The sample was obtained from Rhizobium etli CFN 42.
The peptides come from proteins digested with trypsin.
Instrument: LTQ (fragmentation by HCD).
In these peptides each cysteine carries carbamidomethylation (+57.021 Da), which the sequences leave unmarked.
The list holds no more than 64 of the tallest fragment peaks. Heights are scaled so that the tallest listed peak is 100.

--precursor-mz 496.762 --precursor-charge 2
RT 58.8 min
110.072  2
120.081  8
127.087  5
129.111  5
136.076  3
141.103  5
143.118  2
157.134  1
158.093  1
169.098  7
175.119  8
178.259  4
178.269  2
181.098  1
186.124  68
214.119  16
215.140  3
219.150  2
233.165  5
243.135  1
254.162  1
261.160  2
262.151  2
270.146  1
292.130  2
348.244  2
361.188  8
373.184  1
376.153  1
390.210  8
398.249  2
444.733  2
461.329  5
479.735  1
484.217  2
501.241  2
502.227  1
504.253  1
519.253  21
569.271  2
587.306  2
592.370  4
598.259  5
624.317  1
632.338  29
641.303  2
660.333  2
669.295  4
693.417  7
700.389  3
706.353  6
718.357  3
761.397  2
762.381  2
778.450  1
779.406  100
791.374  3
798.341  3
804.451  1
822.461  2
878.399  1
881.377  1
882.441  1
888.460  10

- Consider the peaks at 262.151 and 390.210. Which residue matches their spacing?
  The distance between the peaks is 128.059, which fits the residue mass of glutamine (Q), 128.059.

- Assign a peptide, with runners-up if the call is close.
  NVFIEQSR
Assignment confidence: high, 99%

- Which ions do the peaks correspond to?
  120.081 [imm. F], 158.093 [y1-NH3], 175.119 [y1], 186.124 [a2], 214.119 [b2], 215.140 [internal IE-CO], 233.165 [internal FI-CO], 243.135 [internal IE], 261.160 [internal FI], 262.151 [y2], 361.188 [b3], 373.184 [y3-NH3], 390.210 [y3], 501.241 [y4-H2O], 502.227 [y4-NH3], 519.253 [y4], 632.338 [y5], 761.397 [y6-H2O], 762.381 [y6-NH3], 779.406 [y6]

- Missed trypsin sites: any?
  Missed cleavages: none.

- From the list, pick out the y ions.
  y1, y2, y3, y4, y5 and y6.

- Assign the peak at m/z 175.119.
  m/z: 175.119 | Ion: y1 | Description: the last residue (R), charge 1+

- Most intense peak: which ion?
  It is y6 at m/z 779.406: the last 6 residues (FIEQSR), charge 1+.